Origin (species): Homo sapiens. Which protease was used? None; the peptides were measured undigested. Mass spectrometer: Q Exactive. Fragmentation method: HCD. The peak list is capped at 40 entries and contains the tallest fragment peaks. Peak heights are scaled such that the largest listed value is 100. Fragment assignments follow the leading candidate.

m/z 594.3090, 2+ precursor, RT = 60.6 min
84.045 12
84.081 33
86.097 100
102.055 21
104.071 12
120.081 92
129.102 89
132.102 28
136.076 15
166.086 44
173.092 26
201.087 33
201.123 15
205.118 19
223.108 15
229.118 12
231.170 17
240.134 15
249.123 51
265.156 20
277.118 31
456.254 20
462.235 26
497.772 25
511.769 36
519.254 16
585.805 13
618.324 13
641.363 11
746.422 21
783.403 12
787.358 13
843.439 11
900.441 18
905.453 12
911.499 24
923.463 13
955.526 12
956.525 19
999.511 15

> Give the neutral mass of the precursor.
That works out to 1186.603 Da: (m/z − 1.00728) × 2.

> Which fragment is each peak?
immonium E-H2O 84.045
immonium K-NH3 84.081
immonium E 102.055
immonium F 120.081
y1 166.086
a2 249.123
y2 265.156
b2 277.118
y7++ 456.254
b7++ 462.235
b8++ 511.769
b4 519.254
y6 783.403
b7-H2O 905.453
y7 911.499
b7 923.463

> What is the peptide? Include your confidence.
FEKNFKEVF (firm, 99%)

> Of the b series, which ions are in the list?
b2, b4, b7 and b8.

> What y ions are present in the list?
y1, y2, y6 and y7.

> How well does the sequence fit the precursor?
The m/z calculates to 594.3084, so the error is +1.0 ppm.